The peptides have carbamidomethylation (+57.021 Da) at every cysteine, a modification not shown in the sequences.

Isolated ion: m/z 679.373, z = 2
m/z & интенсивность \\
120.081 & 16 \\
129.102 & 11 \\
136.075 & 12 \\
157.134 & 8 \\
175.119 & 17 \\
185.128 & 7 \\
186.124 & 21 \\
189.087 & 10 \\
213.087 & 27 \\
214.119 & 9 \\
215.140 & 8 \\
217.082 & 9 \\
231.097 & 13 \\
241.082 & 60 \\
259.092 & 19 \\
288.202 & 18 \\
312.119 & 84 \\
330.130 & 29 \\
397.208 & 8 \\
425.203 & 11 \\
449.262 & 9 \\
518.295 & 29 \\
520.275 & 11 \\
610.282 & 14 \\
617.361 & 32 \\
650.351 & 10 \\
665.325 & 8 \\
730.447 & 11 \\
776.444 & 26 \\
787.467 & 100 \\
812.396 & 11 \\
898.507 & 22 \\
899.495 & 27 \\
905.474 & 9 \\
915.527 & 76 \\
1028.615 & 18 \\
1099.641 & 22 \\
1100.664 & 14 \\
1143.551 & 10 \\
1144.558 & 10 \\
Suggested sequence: (ac)-SEALQGLVTELR (almost certain)
Mods: acetylation on the N-terminus
Backbone bonds with an ion: 9 of 11
Species: Homo sapiens
Order not fixed by the main ion series: S1-E2, T9-E10
Assigned peaks: {"175.119": "y1", "288.202": "y2", "518.295": "y4", "617.361": "y5", "730.447": "y6", "787.467": "y7", "915.527": "y8", "1028.615": "y9", "1099.641": "y10", "259.092": "b2", "330.130": "b3", "898.507": "y8-NH3", "449.262": "y8-H2O(2+)", "241.082": "b2-H2O", "312.119": "b3-H2O", "425.203": "b4-H2O", "610.282": "b6-H2O", "231.097": "a2", "157.134": "AL-CO internal", "185.128": "AL internal"}

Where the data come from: Derived from Homo sapiens. For digestion, trypsin was used. Fragmentation mode: HCD.